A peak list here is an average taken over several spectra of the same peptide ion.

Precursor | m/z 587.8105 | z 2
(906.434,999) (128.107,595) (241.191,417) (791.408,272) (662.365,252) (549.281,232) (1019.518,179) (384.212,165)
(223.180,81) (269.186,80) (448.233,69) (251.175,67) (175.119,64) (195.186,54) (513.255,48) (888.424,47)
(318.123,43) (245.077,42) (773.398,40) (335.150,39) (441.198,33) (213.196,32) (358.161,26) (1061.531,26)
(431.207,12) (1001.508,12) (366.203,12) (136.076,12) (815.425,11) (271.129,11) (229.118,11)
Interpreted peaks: 175.119 [y(1)] | 335.150 [y(2)] | 448.233 [y(3)] | 549.281 [y(4)] | 662.365 [y(5)] | 791.408 [y(6)] | 906.434 [y(7)] | 1019.518 [y(8)] | 269.186 [b(2)] | 384.212 [b(3)] | 513.255 [b(4)] | 318.123 [y(2)-NH3] | 431.207 [y(3)-NH3] | 773.398 [y(6)-H2O] | 888.424 [y(7)-H2O] | 1001.508 [y(8)-H2O] | 251.175 [b(2)-H2O] | 366.203 [b(3)-H2O] | 128.107 [a(1)] | 241.191 [a(2)] | 229.118 [LD internal] | 245.077 [DE internal] | 358.161 [LDE internal]
Proposed peptides:
- [Acetyl]-ILDELTLC[Carbamidomethyl]R	0.99
Residues the ladder does not order: none

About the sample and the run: The specimen is from Homo sapiens. Fragmentation = HCD.